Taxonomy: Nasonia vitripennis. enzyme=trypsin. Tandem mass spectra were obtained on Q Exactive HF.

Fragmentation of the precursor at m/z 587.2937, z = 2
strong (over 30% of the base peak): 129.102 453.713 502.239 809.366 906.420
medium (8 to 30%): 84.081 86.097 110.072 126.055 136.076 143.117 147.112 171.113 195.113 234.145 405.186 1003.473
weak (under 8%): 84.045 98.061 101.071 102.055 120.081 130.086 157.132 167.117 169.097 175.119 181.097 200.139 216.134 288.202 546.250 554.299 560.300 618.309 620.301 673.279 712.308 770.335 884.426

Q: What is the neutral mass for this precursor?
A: The expression (m/z − 1.00728) × 2 evaluates to 1172.573 Da.

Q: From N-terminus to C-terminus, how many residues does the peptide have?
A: 11 residues long.

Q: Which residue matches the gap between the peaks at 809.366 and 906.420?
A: Observed 97.054, residue mass 97.053, matched to proline (P).

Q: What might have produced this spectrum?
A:
1. VAPPPGYEESK, very strong, 99%

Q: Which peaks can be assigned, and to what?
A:
- imm(E-H2O), 84.045
- imm(K-NH3), 84.081
- imm(E), 102.055
- y1-H2O, 129.102
- y1-NH3, 130.086
- imm(Y), 136.076
- a2, 143.117
- y1, 147.112
- PP-CO internal, 167.117
- AP internal, 169.097
- b2, 171.113
- PP internal, 195.113
- y2-H2O, 216.134
- y2, 234.145
- y7 2+, 405.186
- y8 2+, 453.713
- y9 2+, 502.239
- PPGYEE internal, 673.279
- y6, 712.308
- y7, 809.366
- y8, 906.420
- y9, 1003.473

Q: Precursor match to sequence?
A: The expected m/z is 587.2930, making the error +1.3 ppm.

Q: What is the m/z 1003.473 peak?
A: The peak at m/z 1003.473 belongs to y9, i.e. the last 9 residues (PPPGYEESK), charge 1+.